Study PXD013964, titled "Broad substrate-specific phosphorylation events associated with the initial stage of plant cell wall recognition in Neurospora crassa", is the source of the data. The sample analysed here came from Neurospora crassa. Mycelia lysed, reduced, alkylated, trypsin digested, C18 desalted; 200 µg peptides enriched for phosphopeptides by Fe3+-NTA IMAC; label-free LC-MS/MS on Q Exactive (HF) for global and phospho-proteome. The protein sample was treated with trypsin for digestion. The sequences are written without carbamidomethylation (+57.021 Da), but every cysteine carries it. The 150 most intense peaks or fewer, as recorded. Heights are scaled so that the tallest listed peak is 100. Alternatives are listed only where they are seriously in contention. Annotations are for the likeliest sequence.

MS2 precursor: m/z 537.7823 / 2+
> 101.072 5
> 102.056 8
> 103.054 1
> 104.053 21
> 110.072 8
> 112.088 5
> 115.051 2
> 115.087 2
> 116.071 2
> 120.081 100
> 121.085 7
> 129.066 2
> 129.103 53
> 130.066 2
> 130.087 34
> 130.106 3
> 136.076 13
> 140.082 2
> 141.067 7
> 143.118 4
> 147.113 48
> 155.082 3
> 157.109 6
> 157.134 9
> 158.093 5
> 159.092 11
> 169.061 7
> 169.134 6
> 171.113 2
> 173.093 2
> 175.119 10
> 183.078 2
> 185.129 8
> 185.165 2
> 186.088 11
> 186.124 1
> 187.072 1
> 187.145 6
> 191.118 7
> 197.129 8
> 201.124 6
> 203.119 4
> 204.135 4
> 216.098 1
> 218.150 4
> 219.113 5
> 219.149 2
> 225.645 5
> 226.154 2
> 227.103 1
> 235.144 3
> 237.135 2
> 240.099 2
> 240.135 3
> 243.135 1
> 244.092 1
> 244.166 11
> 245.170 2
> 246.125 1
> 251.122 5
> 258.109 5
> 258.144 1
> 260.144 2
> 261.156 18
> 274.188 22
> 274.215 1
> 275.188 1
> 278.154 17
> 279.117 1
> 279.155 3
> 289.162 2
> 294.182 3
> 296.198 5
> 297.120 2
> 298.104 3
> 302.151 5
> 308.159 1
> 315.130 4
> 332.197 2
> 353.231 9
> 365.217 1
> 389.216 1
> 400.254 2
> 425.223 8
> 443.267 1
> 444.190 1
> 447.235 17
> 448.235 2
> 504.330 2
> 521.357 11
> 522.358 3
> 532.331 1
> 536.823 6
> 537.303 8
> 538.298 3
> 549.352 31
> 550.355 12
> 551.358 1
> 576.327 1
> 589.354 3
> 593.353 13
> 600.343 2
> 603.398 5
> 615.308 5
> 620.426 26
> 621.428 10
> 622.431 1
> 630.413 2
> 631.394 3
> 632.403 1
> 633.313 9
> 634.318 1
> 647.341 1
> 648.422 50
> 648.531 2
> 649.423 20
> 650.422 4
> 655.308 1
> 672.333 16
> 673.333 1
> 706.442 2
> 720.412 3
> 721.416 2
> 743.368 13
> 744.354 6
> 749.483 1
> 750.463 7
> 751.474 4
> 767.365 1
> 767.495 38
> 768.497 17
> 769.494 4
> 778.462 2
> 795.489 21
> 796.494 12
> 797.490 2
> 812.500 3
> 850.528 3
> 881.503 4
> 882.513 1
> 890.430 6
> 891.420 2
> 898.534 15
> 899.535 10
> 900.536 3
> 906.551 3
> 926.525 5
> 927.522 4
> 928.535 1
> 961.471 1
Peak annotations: 175.119 -> y(1) +R | 274.188 -> y(2) +V | 389.216 -> y(3) +D | 615.308 -> y(5) +PE | 308.159 -> y(5) 2+ | 672.333 -> y(6) +G | 743.368 -> y(7) +A | 890.430 -> y(8) +F | 961.471 -> y(9) +A | 185.129 -> b(2) +LA | 332.197 -> b(3) +F | 157.109 -> y(1)-H2O | 158.093 -> y(1)-NH3 | 655.308 -> y(6)-NH3 | 157.134 -> a(2) | 102.056 -> E immonium | 112.088 -> R-NH3 immonium | 120.081 -> F immonium | 121.085 -> F immonium isotope | 673.333 -> y(6) isotope
Best hit: LAFAGPEDVR (99%)
Modified residues: none
Formula: C48H75N13O15
Calculated monoisotopic mass: 1073.5506 Da
Precursor error: -0.5 ppm
Explained intensity: 21%
Cleavages seen: 8 of 9
Protein: NAD(+) diphosphatase (NCU00293, Q7RZS1)
Residues: 159-168
Taxon: Neurospora crassa
Measured neutral mass: 1073.550 Da
Stretches of unproven order: P6-E7